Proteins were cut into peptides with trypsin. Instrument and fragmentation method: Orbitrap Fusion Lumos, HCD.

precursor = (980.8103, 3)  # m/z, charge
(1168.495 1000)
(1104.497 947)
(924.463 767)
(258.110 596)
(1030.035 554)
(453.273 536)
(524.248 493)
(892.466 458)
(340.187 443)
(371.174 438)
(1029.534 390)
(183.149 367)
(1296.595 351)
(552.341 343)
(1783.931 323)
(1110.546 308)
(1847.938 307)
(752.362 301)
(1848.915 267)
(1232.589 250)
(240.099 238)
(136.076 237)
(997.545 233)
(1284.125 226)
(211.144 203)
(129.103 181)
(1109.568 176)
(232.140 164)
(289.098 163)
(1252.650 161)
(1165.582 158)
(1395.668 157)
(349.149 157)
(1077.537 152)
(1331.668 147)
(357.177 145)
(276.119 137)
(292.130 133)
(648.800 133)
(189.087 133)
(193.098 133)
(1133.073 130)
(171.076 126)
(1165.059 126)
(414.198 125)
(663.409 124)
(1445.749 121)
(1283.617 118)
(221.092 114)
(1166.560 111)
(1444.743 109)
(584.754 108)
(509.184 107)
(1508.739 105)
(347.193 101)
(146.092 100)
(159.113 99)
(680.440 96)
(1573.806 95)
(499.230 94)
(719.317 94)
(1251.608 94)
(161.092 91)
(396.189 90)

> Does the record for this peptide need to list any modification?
Yes; carbamidomethylation on C8 and oxidation on M18.

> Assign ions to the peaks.
232.140: y2 | 524.248: y4 | 752.362: y6 | 1168.495: y10 | 584.754: y10 2+ | 1296.595: y11 | 648.800: y11 2+ | 1395.668: y12 | 1508.739: y13 | 1847.938: y16 | 924.463: y16 2+ | 1029.534: y18 2+ | 1109.568: y19 2+ | 1283.617: y22 2+ | 189.087: b2 | 276.119: b3 | 1104.497: y10-CH4SO | 1232.589: y11-CH4SO | 1331.668: y12-CH4SO | 1444.743: y13-CH4SO | 1783.931: y16-CH4SO | 892.466: y16-CH4SO 2+ | 1165.059: y20-NH3 2+ | 171.076: b2-H2O | 258.110: b3-H2O | 357.177: b4-H2O | 414.198: b5-H2O | 161.092: a2 | 183.149: internal-PI-CO | 193.098: internal-GY-CO | 211.144: internal-PI | 221.092: internal-GY | 289.098: internal-QC(cam) | 292.130: internal-YQ | 340.187: internal-PIE | 349.149: internal-GYQ | 371.174: internal-C(cam)PI | 453.273: internal-IPIE | 509.184: internal-GYQC(cam) | 552.341: internal-PIELV | 663.409: internal-PIPIEL | 680.440: internal-PIELVK | 136.076: Imm-Y | 1030.035: y18 2+ isotope | 1284.125: y22 2+ isotope | 1445.749: y13-CH4SO isotope

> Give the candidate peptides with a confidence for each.
  TSSVGYQC(cam)PIPIELVKPM(ox)GDIDYEGR - 98%

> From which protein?
DNA/RNA-binding protein Alba-like domain-containing protein (AN1_LOCUS6637, A0A654EPD5), residues 119 to 144 (not unique: other genes encoding it, 2).

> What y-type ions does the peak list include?
y2, y4, y6, y10, y11, y12, y13, y16, y18, y19 and y22.